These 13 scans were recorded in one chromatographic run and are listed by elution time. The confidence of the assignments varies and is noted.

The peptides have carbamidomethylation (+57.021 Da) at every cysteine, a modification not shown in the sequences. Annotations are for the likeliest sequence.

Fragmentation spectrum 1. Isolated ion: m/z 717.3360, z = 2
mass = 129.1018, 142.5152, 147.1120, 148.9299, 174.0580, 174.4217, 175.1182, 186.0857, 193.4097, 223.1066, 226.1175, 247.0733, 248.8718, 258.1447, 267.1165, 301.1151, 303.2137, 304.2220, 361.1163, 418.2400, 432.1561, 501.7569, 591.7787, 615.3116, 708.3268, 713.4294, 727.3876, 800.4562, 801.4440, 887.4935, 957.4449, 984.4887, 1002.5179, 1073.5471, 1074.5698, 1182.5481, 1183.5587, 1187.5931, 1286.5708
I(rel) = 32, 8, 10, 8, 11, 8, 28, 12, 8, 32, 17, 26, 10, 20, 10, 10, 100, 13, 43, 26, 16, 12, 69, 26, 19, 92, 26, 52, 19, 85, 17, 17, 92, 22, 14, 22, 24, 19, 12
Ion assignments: 175.1182 y1 | 186.0857 int NA | 247.0733 b2 | 301.1151 int DNA | 303.2137 y2 | 361.1163 b3 | 418.2400 y3 | 432.1561 b4 | 501.7569 y9^2+ | 708.3268 parent-H2O^2+ | 713.4294 y6 | 800.4562 y7 | 887.4935 y8 | 1002.5179 y9 | 1073.5471 y10 | 1187.5931 y11
Proposed sequence: MDNADSSPVVDKR
Match confidence: 0.99
Monoisotopic mass: 1432.6616 Da
Backbone bonds with an ion: 9 of 12
Protein match: Kinectin (KTN1, Q86UP2)
Residues: 237-249
Order not shown by the fragments: M1-D2, P8-V10

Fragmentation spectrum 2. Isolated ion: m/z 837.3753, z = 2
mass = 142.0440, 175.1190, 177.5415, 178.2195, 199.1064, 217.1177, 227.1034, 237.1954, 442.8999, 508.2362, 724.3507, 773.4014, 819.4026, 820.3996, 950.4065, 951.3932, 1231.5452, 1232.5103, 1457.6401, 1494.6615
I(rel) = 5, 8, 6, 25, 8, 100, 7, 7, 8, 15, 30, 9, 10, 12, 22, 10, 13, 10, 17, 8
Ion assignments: 199.1064 y2-H2O | 217.1177 y2 | 227.1034 int PE | 724.3507 y7 | 950.4065 b7 | 1231.5452 b10 | 1457.6401 b12
Proposed sequence: KFQEQECPPSPEPT
Match confidence: 0.60

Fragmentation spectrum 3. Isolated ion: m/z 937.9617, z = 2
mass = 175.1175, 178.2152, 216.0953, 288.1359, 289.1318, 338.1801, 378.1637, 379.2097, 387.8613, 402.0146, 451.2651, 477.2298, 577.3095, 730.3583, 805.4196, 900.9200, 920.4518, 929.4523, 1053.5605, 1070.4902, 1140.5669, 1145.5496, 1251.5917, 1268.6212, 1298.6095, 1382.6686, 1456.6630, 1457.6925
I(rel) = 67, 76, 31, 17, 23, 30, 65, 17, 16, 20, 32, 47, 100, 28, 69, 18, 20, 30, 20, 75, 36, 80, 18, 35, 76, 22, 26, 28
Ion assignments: 175.1175 y1 | 216.0953 int TN | 288.1359 b3 | 289.1318 y2-NH3 | 577.3095 y5 | 730.3583 b7 | 805.4196 y7 | 920.4518 y8 | 929.4523 parent-NH3^2+ | 1070.4902 b10 | 1145.5496 y10 | 1298.6095 b12 | 1456.6630 b14
Proposed sequence: VMGATNRPQDLDSAIMR
Match confidence: 0.90
Monoisotopic mass: 1873.9139 Da
Backbone bonds with an ion: 7 of 16
Protein match: Outer mitochondrial transmembrane helix translocase (ATAD1, Q8NBU5)
Residues: 233-249
Order not shown by the fragments: V1-G3, A4-R7, P8-Q9, L11-D12, S13-A14, I15-M16

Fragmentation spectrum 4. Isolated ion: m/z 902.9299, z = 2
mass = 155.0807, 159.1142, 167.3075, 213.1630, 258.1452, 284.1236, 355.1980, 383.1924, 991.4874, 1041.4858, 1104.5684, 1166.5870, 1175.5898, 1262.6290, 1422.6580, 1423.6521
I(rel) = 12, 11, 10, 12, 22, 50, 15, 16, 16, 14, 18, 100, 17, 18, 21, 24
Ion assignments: 155.0807 b2 | 258.1452 y2-NH3 | 284.1236 b3 | 355.1980 a4 | 383.1924 b4 | 991.4874 y8 | 1041.4858 b10 | 1104.5684 y9 | 1175.5898 y10 | 1262.6290 y11 | 1422.6580 y12 | 1423.6521 y12 isotope
Proposed sequence: PGEVCSALNLCESLQK
Match confidence: 0.99
Monoisotopic mass: 1803.8495 Da
Backbone bonds with an ion: 8 of 15
Protein match: Prosaposin (PSAP, P07602)
Residues: 128-143
Order not shown by the fragments: P1-G2, N9-L10, C11-K16

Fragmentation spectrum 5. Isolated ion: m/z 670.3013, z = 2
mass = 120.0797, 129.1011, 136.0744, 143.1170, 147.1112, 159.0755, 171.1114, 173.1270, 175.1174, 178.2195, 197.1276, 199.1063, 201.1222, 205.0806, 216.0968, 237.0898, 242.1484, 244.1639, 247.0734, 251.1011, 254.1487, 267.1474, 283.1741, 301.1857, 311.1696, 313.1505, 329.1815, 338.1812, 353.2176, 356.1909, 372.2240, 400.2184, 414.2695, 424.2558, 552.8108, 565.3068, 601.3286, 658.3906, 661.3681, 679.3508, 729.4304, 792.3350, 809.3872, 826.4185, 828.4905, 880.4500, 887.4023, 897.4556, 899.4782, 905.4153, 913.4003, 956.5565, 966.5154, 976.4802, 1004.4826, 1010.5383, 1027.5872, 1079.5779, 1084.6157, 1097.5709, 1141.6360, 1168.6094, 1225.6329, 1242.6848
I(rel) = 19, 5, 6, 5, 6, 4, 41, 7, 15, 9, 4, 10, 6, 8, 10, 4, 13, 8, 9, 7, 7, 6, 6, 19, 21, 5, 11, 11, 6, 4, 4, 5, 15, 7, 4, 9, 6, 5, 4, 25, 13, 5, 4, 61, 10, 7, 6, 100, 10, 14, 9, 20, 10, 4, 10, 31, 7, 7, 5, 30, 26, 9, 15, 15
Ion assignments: 120.0797 immonium F | 205.0806 y2 | 267.1474 a2 | 792.3350 b7 | 887.4023 b8-H2O | 905.4153 b8 | 1004.4826 b9
Proposed sequence: FFDHSGTLVMDA
Match confidence: 0.80

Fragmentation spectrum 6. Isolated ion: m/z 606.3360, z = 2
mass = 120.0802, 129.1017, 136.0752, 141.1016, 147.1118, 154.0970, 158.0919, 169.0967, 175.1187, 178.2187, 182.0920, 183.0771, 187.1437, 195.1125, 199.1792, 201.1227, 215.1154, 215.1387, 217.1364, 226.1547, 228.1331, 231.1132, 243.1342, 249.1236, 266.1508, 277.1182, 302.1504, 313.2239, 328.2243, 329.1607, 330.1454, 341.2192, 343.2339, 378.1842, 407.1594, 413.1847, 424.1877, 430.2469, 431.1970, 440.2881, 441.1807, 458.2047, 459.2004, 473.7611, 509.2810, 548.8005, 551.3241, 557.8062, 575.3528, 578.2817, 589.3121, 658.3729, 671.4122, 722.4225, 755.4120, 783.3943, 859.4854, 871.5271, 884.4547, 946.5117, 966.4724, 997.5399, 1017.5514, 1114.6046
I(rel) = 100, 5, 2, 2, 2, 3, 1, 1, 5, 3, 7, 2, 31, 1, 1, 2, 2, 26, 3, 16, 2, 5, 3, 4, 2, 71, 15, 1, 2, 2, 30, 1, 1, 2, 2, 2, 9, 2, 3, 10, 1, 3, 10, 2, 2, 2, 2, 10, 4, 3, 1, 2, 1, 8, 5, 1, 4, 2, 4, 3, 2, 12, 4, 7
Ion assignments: 187.1437 a2 | 215.1387 b2 | 328.2243 b3 | 343.2339 y3 | 440.2881 y4 | 551.3241 y5-H2O | 755.4120 y6 | 884.4547 y7 | 997.5399 b8
Proposed sequence: TILEWEPKPV
Match confidence: 0.99
Monoisotopic mass: 1210.6598 Da
Backbone bonds with an ion: 6 of 9
Protein match: Tissue factor (F3, P13726)
Residues: 53-62
Order not shown by the fragments: T1-I2, W5-E6, P9-V10

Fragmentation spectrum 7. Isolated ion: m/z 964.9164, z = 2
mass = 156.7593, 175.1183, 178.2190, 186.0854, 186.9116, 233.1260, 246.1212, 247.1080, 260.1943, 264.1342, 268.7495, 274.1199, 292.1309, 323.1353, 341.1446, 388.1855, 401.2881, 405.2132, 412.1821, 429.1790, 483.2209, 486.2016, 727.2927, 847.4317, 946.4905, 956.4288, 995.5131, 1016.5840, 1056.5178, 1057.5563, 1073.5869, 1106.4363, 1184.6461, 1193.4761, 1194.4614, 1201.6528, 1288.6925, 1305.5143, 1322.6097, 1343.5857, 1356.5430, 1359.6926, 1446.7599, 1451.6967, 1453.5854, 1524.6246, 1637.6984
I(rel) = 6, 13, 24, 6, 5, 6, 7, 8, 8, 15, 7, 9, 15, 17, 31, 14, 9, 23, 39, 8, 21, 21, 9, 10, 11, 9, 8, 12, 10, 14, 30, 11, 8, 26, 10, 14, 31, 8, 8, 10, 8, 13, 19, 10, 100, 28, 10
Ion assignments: 175.1183 y1 | 264.1342 a2 | 274.1199 b2-H2O | 292.1309 b2 | 388.1855 b3-NH3 | 405.2132 b3 | 727.2927 y12^2+ | 1106.4363 y9 | 1193.4761 y10 | 1356.5430 y11 | 1453.5854 y12 | 1524.6246 y13 | 1637.6984 y14
Proposed sequence: QYLAPYSGCSMGEYFR
Match confidence: 0.90
Monoisotopic mass: 1927.8233 Da
Backbone bonds with an ion: 7 of 15
Protein match: ATP synthase F(1) complex subunit alpha, mitochondrial (ATP5F1A, P25705)
Residues: 286-301
Order not shown by the fragments: Q1-Y2, G8-F15

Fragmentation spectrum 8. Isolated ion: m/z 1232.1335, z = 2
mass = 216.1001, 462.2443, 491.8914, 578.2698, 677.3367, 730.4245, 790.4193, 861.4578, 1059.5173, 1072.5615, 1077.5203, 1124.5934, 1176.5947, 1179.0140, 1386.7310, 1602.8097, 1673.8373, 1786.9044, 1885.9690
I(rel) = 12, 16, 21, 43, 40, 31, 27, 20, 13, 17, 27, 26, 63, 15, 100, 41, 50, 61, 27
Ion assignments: 216.1001 b2 | 462.2443 int PHQV | 578.2698 b5 | 677.3367 b6 | 730.4245 y6 | 790.4193 b7 | 861.4578 b8 | 1059.5173 b10-H2O | 1077.5203 b10 | 1124.5934 y20^2+ | 1176.5947 y10 | 1386.7310 y12 | 1602.8097 y14 | 1673.8373 y15 | 1786.9044 y16 | 1885.9690 y17
Proposed sequence: SQPHQVLASEPIPFSDLQQVSR
Match confidence: 0.90
Monoisotopic mass: 2462.2554 Da
Backbone bonds with an ion: 8 of 21
Protein match: Ragulator complex protein LAMTOR1 (LAMTOR1, Q6IAA8)
Residues: 113-134
Order not shown by the fragments: S1-Q2, P3-Q5, S9-E10, P11-I12, P13-D16, L17-R22

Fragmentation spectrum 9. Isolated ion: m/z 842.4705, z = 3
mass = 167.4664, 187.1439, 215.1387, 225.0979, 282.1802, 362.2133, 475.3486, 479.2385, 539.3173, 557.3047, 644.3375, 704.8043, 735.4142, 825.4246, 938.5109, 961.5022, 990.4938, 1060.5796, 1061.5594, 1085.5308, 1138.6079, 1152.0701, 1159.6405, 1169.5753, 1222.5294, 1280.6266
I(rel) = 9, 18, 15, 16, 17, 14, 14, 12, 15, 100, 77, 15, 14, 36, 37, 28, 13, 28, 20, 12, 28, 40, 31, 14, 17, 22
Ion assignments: 479.2385 int NNHI | 825.4246 y7 | 938.5109 y8 | 961.5022 b9 | 1060.5796 b10 | 1159.6405 b11
Proposed sequence: FSTSVKPDVVVQVTVLAENNHIK with an M+1 precursor
Match confidence: 0.90
Monoisotopic mass: 2523.3697 Da
Backbone bonds with an ion: 5 of 22
Protein match: Phosphorylase b kinase regulatory subunit alpha, liver isoform (PHKA2, P46019)
Residues: 430-452
Order not shown by the fragments: F1-V9, Q12-V15, A17-K23

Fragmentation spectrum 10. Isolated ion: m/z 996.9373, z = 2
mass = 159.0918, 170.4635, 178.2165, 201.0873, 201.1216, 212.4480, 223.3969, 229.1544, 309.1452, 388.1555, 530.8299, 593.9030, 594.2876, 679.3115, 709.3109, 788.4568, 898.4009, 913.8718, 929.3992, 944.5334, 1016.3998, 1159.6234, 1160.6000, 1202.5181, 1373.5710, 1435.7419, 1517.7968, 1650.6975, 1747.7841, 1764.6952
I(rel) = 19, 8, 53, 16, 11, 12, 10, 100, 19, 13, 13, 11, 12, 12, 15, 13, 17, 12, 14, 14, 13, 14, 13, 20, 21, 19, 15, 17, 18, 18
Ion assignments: 159.0918 immonium W | 229.1544 y2 | 594.2876 b5 | 709.3109 b6 | 929.3992 b8 | 1202.5181 b10 | 1373.5710 b12 | 1650.6975 b14 | 1764.6952 b15
Proposed sequence: LLDDHDYGSWGNYNNPL
Match confidence: 0.90
Monoisotopic mass: 1991.8650 Da
Backbone bonds with an ion: 7 of 16
Protein match: Prostate androgen-regulated mucin-like protein 1 (PARM1, Q6UWI2)
Residues: 290-306
Order not shown by the fragments: L1-H5, Y7-G8, S9-W10, G11-N12, Y13-N14, P16-L17

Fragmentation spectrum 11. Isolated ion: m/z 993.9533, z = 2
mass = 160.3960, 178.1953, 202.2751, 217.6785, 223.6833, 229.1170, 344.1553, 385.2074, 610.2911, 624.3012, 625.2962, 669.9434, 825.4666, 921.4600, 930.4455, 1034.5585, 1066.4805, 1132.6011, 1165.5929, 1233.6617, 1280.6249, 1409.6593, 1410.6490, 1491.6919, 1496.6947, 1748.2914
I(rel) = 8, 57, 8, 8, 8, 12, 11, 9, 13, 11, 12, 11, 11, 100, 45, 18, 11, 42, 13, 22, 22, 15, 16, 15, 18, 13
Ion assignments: 344.1553 b4 | 624.3012 y5 | 921.4600 y8 | 1034.5585 y9 | 1165.5929 y10 | 1280.6249 y11 | 1409.6593 y12 | 1496.6947 y13
Proposed sequence: ASGQFSEDMIPTVGFNMR
Match confidence: 0.90
Monoisotopic mass: 1985.8975 Da
Backbone bonds with an ion: 8 of 17
Protein match: ADP-ribosylation factor-like protein 8B (ARL8B, Q9NVJ2)
Residues: 41-58
Order not shown by the fragments: A1-Q4, P11-V13, G14-R18

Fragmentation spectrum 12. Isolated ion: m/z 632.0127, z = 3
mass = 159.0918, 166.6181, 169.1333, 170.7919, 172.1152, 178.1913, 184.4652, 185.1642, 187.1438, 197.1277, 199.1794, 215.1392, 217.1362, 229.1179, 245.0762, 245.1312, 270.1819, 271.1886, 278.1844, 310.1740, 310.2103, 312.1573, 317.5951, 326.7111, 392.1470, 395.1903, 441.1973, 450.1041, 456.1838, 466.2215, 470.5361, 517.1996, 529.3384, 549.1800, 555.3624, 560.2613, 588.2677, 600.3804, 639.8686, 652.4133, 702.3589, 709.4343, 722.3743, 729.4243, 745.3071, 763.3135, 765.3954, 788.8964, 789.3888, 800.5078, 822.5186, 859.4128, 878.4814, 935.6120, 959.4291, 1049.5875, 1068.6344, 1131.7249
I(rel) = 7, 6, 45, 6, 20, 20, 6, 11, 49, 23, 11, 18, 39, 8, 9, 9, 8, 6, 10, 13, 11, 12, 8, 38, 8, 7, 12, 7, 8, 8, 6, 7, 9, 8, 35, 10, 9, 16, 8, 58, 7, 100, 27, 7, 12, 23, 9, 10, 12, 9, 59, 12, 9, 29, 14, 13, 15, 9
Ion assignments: 187.1438 a2 | 197.1277 b2-H2O | 215.1392 b2 | 229.1179 int VE | 278.1844 y5^2+ | 310.2103 int PVL | 326.7111 y6^2+ | 549.1800 int VECC | 555.3624 y5 | 652.4133 y6 | 709.4343 y7 | 745.3071 b6-H2O | 763.3135 b6 | 822.5186 y8 | 935.6120 y9 | 959.4291 b8 | 1131.7249 y11
Proposed sequence: TIVECCPVLLGPPLLGR
Match confidence: 0.90
Monoisotopic mass: 1893.0216 Da
Backbone bonds with an ion: 7 of 16
Protein match: Monocarboxylate transporter 1 (SLC16A1, P53985)
Residues: 395-411
Order not shown by the fragments: T1-I2, V3-C6, P7-V8, P13-R17

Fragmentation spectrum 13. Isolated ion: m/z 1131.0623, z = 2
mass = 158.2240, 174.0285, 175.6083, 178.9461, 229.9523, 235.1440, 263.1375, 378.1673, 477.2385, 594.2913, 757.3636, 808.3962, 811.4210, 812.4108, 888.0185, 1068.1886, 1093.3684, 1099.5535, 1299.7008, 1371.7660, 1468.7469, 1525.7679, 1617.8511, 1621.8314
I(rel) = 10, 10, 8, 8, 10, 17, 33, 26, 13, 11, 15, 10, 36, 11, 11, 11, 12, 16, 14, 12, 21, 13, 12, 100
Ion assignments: 235.1440 a2 | 263.1375 b2 | 378.1673 int YVD | 477.2385 b4 | 757.3636 y6 | 811.4210 y15^2+ | 1099.5535 y9 | 1621.8314 y15
Proposed sequence: VYVDYPGPASLTQIYGTFNR
Match confidence: 0.90
Monoisotopic mass: 2260.1164 Da
Backbone bonds with an ion: 5 of 19
Protein match: Cytoplasmic dynein 1 heavy chain 1 (DYNC1H1, Q14204)
Residues: 2734-2753
Order not shown by the fragments: V1-Y2, V3-D4, P6-L11, T12-I14, Y15-R20

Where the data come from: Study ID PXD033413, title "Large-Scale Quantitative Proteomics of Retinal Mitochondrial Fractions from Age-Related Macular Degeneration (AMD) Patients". Taxonomy: Homo sapiens. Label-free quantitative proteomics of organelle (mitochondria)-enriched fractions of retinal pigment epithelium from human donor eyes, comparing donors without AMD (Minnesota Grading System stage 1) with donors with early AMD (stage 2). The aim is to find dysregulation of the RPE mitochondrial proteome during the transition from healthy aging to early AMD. Recorded for this sample: material: retinal pigment epithelium, organelle-enriched fraction; clinical group: early AMD (Minnesota Grading System stage 2). Proteins were cut into peptides with trypsin. Spectra were acquired on Orbitrap Fusion Lumos.